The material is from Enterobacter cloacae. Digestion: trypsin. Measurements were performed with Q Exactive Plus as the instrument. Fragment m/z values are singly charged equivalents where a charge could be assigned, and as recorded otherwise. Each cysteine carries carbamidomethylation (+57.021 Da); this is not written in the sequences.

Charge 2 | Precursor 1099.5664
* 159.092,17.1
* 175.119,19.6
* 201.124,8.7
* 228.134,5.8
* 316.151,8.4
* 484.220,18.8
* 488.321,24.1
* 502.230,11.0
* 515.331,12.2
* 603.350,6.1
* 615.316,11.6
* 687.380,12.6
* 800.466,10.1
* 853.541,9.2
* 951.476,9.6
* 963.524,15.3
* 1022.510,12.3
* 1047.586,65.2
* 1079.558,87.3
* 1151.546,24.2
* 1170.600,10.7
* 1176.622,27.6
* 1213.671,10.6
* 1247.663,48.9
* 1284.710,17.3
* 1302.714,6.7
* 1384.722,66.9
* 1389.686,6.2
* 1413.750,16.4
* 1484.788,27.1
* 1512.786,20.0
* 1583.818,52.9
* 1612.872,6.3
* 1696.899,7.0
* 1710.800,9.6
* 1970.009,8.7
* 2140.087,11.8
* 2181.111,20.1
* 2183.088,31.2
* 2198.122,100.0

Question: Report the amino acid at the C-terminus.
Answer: R = arginine.

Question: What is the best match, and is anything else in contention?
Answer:
#1 DLSWIAQHAEPYAIDITVR	confident, 99%

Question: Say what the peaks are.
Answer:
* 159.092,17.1 [W immonium]
* 175.119,19.6 [y1+]
* 201.124,8.7 [a2+]
* 228.134,5.8 [?]
* 316.151,8.4 [b3+]
* 484.220,18.8 [b4-H2O+]
* 488.321,24.1 [y4+]
* 502.230,11.0 [b4+]
* 515.331,12.2 [?]
* 603.350,6.1 [y5+]
* 615.316,11.6 [b5+]
* 687.380,12.6 [?]
* 800.466,10.1 [?]
* 853.541,9.2 [?]
* 951.476,9.6 [b8+]
* 963.524,15.3 [?]
* 1022.510,12.3 [b9+]
* 1047.586,65.2 [y9+]
* 1079.558,87.3 [?]
* 1151.546,24.2 [b10+]
* 1170.600,10.7 [?]
* 1176.622,27.6 [y10+]
* 1213.671,10.6 [?]
* 1247.663,48.9 [y11+]
* 1284.710,17.3 [?]
* 1302.714,6.7 [?]
* 1384.722,66.9 [y12+]
* 1389.686,6.2 [?]
* 1413.750,16.4 [?]
* 1484.788,27.1 [?]
* 1512.786,20.0 [y13+]
* 1583.818,52.9 [y14+]
* 1612.872,6.3 [?]
* 1696.899,7.0 [y15+]
* 1710.800,9.6 [b15+]
* 1970.009,8.7 [y17+]
* 2140.087,11.8 [?]
* 2181.111,20.1 [?]
* 2183.088,31.2 [?]
* 2198.122,100.0 [prec+]

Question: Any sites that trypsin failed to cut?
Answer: Count: 0.

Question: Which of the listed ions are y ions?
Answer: y1, y4, y5, y9, y10, y11, y12, y13, y14, y15 and y17.

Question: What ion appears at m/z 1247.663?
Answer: mz=1247.663; ion=y11+; description=the last 11 residues (AEPYAIDITVR), charge 1+

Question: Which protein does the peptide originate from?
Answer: Aminomethyltransferase (gcvT, A0A7H8UD91), residues 121 to 139.